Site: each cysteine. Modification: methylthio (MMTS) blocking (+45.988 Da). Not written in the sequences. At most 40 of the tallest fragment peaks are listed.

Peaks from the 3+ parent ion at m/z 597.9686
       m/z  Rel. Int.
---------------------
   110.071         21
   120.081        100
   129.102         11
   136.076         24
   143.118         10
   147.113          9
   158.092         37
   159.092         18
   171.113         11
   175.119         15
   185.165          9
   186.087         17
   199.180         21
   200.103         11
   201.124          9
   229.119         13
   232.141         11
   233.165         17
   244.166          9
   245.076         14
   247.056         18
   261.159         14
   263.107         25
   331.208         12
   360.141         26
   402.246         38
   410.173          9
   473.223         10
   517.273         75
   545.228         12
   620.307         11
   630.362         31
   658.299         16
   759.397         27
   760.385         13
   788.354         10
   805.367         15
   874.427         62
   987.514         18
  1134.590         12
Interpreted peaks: 175.119 -> y1 +R, 232.141 -> y2 +G, 331.208 -> y3 +V, 402.246 -> y4 +A, 517.273 -> y5 +D, 630.362 -> y6 +I, 759.397 -> y7 +E, 874.427 -> y8 +D, 987.514 -> y9 +I, 1134.590 -> y10 +F, 186.087 -> b2 +NA, 545.228 -> b5 +PCI, 658.299 -> b6 +L, 805.367 -> b7 +F, 788.354 -> b7-NH3, 158.092 -> a2, 143.118 -> int AV-CO, 171.113 -> int AV, 201.124 -> int ID-CO, 229.119 -> int ID, 233.165 -> int LF-CO, 245.076 -> int DE, 247.056 -> int PC, 261.159 -> int LF, 360.141 -> int PCI, 473.223 -> int PCIL, 120.081 -> imm F
Best hit: NAPCILFIDEIDAVGR
Estimated probability: 0.99
Mods: only the fixed ones
Chemical formula: C78H126N20O24S2
Theoretical neutral mass: 1790.8695 Da
Mass error: +8.1 ppm
Cleavages seen: 12 of 15
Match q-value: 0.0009
Taxon: Rattus norvegicus
Measured neutral mass: 1790.884 Da

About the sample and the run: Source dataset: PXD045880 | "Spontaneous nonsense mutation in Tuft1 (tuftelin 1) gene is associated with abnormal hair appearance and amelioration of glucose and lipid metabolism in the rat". The sample analysed here came from Rattus norvegicus. Recorded for this sample: strain: BXH6 recombinant inbred; material: liver; genotype: wild type. enzyme=trypsin. MS instrument: Orbitrap Exploris 480 | fragmentation: HCD.